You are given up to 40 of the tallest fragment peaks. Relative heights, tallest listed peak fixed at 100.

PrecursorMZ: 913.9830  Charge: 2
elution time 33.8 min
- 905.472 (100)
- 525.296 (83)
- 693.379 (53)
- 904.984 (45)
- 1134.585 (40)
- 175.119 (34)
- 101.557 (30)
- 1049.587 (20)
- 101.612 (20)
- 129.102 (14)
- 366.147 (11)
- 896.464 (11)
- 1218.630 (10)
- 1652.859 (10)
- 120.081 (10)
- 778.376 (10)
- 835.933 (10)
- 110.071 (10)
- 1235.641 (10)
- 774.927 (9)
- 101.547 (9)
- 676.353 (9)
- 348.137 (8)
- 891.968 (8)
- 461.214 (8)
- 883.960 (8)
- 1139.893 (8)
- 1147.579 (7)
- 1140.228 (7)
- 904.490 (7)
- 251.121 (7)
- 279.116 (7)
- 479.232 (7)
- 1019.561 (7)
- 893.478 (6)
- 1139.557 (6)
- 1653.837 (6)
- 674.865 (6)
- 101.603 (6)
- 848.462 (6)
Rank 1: MFSLLADKLDNTFRR [high, 99%]
Modified residues: none
Elemental formula: C81H131N23O23S
Calculated mass: 1825.9509 Da
Error: +0.3 ppm
Intensity explained: 75%
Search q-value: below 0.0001
Protein's organism: Akkermansia muciniphila
Order not shown by the fragments: A6-D7, K8-L9, N11-R14
Ion assignments:
- 905.472 (100) precursor-NH3^2
- 525.296 (83) y8^2
- 693.379 (53) y5
- 904.984 (45) precursor-H2O^2
- 1134.585 (40) b10
- 175.119 (34) y1
- 101.557 (30) none
- 1049.587 (20) y8
- 101.612 (20) none
- 129.102 (14) none
- 366.147 (11) b3
- 896.464 (11) none
- 1218.630 (10) y10-NH3
- 1652.859 (10) b14
- 120.081 (10) imm F
- 778.376 (10) b7
- 835.933 (10) none
- 110.071 (10) none
- 1235.641 (10) y10
- 774.927 (9) y13^2
- 101.547 (9) none
- 676.353 (9) y5-NH3
- 348.137 (8) b3-H2O
- 891.968 (8) none
- 461.214 (8) none
- 883.960 (8) none
- 1139.893 (8) none
- 1147.579 (7) y9-NH3
- 1140.228 (7) none
- 904.490 (7) none
- 251.121 (7) a2
- 279.116 (7) b2
- 479.232 (7) b4
- 1019.561 (7) b9
- 893.478 (6) none
- 1139.557 (6) none
- 1653.837 (6) none
- 674.865 (6) y11^2
- 101.603 (6) none
- 848.462 (6) y14^2

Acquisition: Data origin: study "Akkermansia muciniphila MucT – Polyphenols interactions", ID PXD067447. The sample derives from Akkermansia muciniphila ATCC BAA-835. The digestion used trypsin. Mass spectrometer Orbitrap Exploris 480, fragmentation HCD.